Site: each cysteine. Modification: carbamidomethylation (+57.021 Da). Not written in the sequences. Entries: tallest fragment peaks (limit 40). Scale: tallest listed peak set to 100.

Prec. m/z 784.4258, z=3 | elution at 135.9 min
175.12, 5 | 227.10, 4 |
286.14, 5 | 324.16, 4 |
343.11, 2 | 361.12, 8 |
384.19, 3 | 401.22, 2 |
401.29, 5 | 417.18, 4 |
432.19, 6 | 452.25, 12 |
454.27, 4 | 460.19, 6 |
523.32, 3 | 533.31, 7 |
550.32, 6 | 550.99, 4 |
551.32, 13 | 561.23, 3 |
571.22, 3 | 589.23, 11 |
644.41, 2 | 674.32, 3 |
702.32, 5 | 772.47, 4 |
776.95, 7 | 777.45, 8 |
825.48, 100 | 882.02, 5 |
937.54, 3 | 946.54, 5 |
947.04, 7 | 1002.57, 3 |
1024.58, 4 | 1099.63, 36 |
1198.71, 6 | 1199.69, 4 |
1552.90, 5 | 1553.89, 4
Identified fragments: 175.12 y(1); 401.29 y(3); 644.41 y(5); 772.47 y(6); 1002.57 y(8); 1099.63 y(9); 550.32 y(9)^2+; 1198.71 y(10); 1552.90 y(13); 776.95 y(13)^2+; 825.48 y(14)^2+; 882.02 y(15)^2+; 946.54 y(16)^2+; 1024.58 y(18)^2+; 361.12 b(4); 460.19 b(5); 589.23 b(6); 702.32 b(7); 937.54 y(16)-H2O^2+; 343.11 b(4)-H2O; 571.22 b(6)-H2O; 432.19 a(5); 561.23 a(6); 674.32 a(7); 227.10 PE internal; 286.14 GVE internal; 324.16 PPE internal; 417.18 MGVE internal; 452.25 PPEK internal; 454.27 PEKV internal; 551.32 PPEKV internal; 777.45 y(13)^2+ isotope; 947.04 y(16)^2+ isotope
Matches:
  GDMGVEIPPEKVPMVQKDLIR (confidence 0.90)
Formula: C103H175N27O31S2 | Precursor error: +7.1 ppm | Bond coverage: 13 of 20 | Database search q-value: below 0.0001 | Protein match: Pyruvate kinase (pyk, Q99TG5) | Order not shown by the fragments: G1-M3, P9-K11, M14-V15, K17-D18

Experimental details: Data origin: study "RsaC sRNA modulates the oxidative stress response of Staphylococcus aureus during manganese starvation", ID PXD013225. Material from Staphylococcus aureus was analysed. The peptides result from digestion with trypsin.